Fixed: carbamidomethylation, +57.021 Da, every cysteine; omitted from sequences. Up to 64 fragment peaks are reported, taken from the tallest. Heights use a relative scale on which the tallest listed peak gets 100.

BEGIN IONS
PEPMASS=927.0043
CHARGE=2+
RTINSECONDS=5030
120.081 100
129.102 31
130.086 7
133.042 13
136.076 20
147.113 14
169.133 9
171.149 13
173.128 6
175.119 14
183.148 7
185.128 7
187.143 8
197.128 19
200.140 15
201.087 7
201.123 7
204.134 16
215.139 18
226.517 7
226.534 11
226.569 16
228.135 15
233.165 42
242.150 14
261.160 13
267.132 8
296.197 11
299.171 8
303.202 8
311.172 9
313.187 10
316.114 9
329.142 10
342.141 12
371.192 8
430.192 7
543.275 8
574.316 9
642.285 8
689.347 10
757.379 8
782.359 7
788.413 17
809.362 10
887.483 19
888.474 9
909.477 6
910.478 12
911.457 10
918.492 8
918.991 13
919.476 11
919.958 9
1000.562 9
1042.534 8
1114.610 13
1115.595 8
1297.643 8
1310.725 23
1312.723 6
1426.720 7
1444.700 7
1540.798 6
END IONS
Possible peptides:
- ITVNDPVNLVVDGDVVGK (99%)
Calculated mass: 1851.9942 Da | Share of listed intensity explained: 36% | Bond coverage: 11 of 17 | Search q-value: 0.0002 | From protein: NAD kinase (nadK, H9UAJ3) | Location: 207-224 | Organism: Fervidobacterium pennivorans
Fragment assignments:
m/z 129.10: y1-18
m/z 130.09: y1-17
m/z 147.11: y1
m/z 187.14: a2
m/z 197.13: b2-18
m/z 204.13: y2
m/z 215.14: b2
m/z 296.20: b3-18
m/z 303.20: y3
m/z 311.17: internal PVN
m/z 329.14: internal VND
m/z 371.19: internal VVDG
m/z 430.19: internal TVND
m/z 543.28: b5
m/z 574.32: y6
m/z 689.35: y7
m/z 788.41: y8
m/z 887.48: y9
m/z 918.49: precursor-17(2+)
m/z 918.99: precursor-17(2+) M+1
m/z 1000.56: y10
m/z 1114.61: y11
m/z 1310.73: y13

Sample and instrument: Biological source: Fervidobacterium pennivorans DSM 9078. Recorded for this sample: strain: DSM 9078; genome: CP003260. enzyme=trypsin. The mass spectrometer was Orbitrap Exploris 480.